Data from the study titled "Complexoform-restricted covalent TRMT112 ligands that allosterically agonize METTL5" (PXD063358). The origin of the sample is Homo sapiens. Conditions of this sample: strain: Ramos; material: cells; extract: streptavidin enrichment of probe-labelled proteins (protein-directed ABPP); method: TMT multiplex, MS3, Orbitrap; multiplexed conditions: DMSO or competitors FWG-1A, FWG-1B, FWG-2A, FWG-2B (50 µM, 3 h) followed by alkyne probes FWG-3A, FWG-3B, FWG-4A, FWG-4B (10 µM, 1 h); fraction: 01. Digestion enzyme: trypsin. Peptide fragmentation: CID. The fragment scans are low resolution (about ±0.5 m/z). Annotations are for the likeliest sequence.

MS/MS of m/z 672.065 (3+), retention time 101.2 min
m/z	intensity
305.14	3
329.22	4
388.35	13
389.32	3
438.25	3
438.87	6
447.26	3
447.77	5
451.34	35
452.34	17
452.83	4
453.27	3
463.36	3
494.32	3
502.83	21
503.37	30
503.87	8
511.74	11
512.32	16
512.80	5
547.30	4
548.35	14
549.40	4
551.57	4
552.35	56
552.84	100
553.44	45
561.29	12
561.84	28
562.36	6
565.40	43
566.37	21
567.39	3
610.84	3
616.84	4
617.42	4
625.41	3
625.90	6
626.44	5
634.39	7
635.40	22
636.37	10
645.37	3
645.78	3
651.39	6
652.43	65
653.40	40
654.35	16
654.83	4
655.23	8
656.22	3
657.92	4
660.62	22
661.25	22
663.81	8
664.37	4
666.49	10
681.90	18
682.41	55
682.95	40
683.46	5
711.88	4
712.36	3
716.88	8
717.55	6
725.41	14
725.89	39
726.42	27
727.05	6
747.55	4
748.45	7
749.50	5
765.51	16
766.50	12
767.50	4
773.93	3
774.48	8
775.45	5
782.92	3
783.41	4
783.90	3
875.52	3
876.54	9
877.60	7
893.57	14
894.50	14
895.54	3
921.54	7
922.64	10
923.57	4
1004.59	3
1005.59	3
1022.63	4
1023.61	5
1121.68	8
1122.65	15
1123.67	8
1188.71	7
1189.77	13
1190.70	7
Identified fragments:
  451.34 y1
  565.40 y2
  652.43 y3
  765.51 y4
  893.57 y5
  463.36 b2
  774.48 b5
  921.54 b6
  1022.63 b7
  511.74 b7^2+
  1121.68 b8
  561.29 b8^2+
  681.90 b10^2+
  725.89 b11^2+
  548.35 y2-17
  634.39 y3-18
  635.40 y3-17
  875.52 y5-18
  876.54 y5-17
  502.83 b7-18^2+
  552.35 b8-18^2+
  549.40 y2-17 iso1
  566.37 y2 iso1
  636.37 y3-17 iso1
  775.45 b5 iso1
Rank 1: [+304.2071]-ASPLTFTVQLSNK[+304.2071] - 99%
Mods: a TMTpro tag on the N-terminus and a TMTpro tag on K13
Elemental formula: C79[13C]14H154N18[15N]4O26
Calculated mass: 2013.1756 Da
Species: Homo sapiens
Order taken from the database: A1-S2, P3-T5